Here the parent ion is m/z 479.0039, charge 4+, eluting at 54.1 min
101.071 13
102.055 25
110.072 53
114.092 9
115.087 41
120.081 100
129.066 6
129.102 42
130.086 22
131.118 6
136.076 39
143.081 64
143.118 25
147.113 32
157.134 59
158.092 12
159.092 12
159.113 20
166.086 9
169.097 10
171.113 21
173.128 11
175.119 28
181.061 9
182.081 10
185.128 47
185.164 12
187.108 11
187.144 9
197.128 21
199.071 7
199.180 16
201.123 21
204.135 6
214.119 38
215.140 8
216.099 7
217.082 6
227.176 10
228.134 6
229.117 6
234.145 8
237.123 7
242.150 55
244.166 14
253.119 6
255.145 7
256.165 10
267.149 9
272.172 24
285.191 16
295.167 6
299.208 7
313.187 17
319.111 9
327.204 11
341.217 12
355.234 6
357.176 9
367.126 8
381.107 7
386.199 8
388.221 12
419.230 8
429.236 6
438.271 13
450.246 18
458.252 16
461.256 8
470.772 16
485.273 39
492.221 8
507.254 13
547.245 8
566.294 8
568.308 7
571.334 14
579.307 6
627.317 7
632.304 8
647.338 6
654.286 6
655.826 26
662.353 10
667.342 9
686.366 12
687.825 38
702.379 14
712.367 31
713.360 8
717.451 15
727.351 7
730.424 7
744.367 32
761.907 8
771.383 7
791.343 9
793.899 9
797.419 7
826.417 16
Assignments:
- 147.113: y1 +K
- 234.145: y2 +S
- 388.221: y4 +PG
- 485.273: y5 +P
- 632.304: y6 +M[Oxidation]
- 687.825: y13 2+
- 744.367: y14 2+ +L
- 793.899: y15 2+ +V
- 185.128: b2 +LA
- 256.165: b3 +A
- 327.204: b4 +A
- 129.102: y1-H2O
- 130.086: y1-NH3
- 568.308: y6-CH4SO
- 655.826: y13-CH4SO 2+
- 712.367: y14-CH4SO 2+
- 761.907: y15-CH4SO 2+
- 157.134: a2
- 299.208: a4
- 214.119: AAA internal
- 228.134: LGG internal
- 242.150: AAV internal
- 313.187: AAAV internal
- 341.217: AVLG internal
- 355.234: AAVL internal
- 101.071: Q immonium
- 110.072: H immonium
Proposed peptides: {"LAAAVLGGVEQIHM[Oxidation]PPGSK + a sodium ion in place of a proton (+21.982 Da) (site open)": 0.90}
Species: Drosophila melanogaster

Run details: Sample species: Drosophila melanogaster. The protein sample was treated with trypsin for digestion. Acquisition details: instrument Q Exactive, fragmentation HCD.